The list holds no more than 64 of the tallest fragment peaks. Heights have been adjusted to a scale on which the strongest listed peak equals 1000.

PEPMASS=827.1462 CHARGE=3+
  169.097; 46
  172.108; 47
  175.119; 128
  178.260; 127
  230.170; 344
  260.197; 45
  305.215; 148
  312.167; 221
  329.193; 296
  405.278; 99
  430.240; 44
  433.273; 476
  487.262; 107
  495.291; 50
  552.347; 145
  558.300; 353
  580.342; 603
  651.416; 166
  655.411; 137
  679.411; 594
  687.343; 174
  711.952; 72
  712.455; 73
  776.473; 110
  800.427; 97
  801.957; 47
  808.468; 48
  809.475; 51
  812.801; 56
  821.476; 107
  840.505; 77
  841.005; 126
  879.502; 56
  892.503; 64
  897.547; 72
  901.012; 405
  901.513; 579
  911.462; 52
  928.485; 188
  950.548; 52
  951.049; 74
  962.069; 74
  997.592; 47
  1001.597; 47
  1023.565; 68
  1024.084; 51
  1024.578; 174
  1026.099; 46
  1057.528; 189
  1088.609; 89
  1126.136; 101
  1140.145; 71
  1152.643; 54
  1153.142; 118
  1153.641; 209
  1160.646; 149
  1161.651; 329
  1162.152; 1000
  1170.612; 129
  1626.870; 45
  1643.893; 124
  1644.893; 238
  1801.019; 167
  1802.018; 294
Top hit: (tmtpro)-QFVPTK(tmtpro)IEQIEAGTPGR (confidence 0.99)
Elemental formula: C99[13C]14H185N25[15N]4O32
Calculated monoisotopic mass: 2478.4092 Da
Precursor error: +3.1 ppm
Cleavages seen: 14 of 16
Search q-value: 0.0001
Precursor neutral mass: 2478.417 Da
Identified fragments: 175.12 [y1], 329.19 [y3], 430.24 [y4], 487.26 [y5], 558.30 [y6], 687.34 [y7], 800.43 [y8], 928.49 [y9], 1057.53 [y10], 1170.61 [y11], 801.96 [y12++], 1801.02 [y14], 901.01 [y14++], 950.55 [y15++], 1024.08 [y16++], 433.27 [b1], 580.34 [b2], 679.41 [b3], 655.41 [b6++], 711.95 [b7++], 840.51 [b9++], 312.17 [y3-NH3], 911.46 [y9-NH3], 892.50 [y14-NH3++], 405.28 [a1], 552.35 [a2], 651.42 [a3], 821.48 [precursor-NH3+++], 1001.60 [int PTK(tmtpro)IEQ], 305.22 [tag ion], 712.46 [b7++ isotope], 841.01 [b9++ isotope], 901.51 [y14++ isotope], 951.05 [y15++ isotope], 1802.02 [y14 isotope]

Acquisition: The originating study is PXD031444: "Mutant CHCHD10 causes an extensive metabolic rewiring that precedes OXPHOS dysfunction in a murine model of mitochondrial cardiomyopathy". organism=Mus musculus. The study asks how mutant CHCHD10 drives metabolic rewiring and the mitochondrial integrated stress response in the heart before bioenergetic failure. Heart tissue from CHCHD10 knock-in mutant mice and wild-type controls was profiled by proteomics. The sample: material: heart. Digest: trypsin. Acquisition: HCD on Orbitrap Fusion Lumos.